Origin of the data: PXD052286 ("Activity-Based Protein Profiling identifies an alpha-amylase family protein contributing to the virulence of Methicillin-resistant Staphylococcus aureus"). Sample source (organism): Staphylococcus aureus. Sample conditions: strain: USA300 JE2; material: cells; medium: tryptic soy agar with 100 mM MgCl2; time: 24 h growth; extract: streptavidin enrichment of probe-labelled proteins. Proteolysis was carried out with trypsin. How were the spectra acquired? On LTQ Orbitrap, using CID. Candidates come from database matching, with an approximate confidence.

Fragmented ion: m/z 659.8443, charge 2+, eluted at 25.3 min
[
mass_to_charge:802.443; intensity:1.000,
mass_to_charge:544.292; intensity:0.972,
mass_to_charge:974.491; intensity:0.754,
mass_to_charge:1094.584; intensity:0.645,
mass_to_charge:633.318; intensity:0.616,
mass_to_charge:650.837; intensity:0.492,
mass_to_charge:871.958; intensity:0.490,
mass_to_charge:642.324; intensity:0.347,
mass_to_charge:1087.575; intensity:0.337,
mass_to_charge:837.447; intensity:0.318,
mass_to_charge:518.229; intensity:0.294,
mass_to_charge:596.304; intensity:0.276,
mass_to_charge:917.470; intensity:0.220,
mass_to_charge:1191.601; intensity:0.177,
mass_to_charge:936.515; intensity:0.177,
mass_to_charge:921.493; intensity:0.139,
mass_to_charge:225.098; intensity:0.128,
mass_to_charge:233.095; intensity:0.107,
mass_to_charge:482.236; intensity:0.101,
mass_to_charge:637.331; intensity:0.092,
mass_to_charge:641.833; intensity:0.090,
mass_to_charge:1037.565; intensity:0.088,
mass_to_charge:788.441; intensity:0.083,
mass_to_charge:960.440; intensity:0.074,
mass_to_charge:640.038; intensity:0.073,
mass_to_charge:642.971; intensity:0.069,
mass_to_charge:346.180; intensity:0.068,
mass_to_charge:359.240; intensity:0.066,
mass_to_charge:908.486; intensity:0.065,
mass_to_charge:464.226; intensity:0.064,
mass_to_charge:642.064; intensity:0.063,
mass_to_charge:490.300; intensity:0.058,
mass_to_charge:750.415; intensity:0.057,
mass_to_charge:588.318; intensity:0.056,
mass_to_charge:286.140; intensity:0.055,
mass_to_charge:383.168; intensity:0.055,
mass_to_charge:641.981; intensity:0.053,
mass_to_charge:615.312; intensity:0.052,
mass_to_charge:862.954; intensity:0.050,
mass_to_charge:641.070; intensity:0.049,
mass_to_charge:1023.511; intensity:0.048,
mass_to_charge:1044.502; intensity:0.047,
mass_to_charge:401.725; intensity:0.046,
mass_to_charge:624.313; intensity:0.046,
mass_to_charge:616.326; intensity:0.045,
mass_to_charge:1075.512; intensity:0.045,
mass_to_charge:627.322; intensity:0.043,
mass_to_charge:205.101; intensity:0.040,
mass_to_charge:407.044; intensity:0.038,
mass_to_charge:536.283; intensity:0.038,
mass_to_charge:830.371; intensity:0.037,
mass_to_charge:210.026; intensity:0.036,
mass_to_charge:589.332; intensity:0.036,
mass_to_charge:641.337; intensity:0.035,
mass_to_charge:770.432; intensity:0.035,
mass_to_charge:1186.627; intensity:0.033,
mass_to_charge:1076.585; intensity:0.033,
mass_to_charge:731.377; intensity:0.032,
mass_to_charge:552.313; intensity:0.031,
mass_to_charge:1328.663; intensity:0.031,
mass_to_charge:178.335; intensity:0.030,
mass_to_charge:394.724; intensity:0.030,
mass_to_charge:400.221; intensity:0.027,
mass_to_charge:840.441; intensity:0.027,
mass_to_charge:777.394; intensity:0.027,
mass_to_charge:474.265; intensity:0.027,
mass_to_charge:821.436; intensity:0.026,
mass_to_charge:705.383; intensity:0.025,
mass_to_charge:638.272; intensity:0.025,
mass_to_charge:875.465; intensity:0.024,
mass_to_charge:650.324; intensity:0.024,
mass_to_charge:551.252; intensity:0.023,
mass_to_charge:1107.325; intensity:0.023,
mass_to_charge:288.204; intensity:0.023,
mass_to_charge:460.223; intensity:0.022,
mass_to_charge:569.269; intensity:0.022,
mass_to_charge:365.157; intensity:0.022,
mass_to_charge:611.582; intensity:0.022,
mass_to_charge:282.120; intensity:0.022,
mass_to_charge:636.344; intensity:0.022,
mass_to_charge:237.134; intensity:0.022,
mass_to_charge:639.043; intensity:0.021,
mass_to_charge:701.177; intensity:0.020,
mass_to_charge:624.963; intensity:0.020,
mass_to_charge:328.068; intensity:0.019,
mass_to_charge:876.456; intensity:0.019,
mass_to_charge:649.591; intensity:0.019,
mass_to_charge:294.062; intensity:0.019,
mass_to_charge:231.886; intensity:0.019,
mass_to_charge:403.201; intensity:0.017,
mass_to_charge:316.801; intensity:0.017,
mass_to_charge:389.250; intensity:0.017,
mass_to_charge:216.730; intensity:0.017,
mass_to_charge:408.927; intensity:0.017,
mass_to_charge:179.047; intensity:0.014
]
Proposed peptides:
#1 SHGTVSIYDALR 0.50
#2 SHGTVSIYDAIR 0.50
Mass alone cannot separate the I and L versions.
Observed mass: 1317.674 Da
Ion assignments (top candidate): 225.098: b_2, 282.120: b_3, 288.204: y_2, 359.240: y_3, 365.157: b_4-H2O, 383.168: b_4, 464.226: b_5-H2O, 474.265: y_4, 482.236: b_5, 551.252: b_6-H2O, 569.269: b_6, 616.326: y_11^2, 637.331: y_5, 650.837: prec-H2O^2, 750.415: y_6, 837.447: y_7, 936.515: y_8, 960.440: b_9, 1037.565: y_9, 1094.584: y_10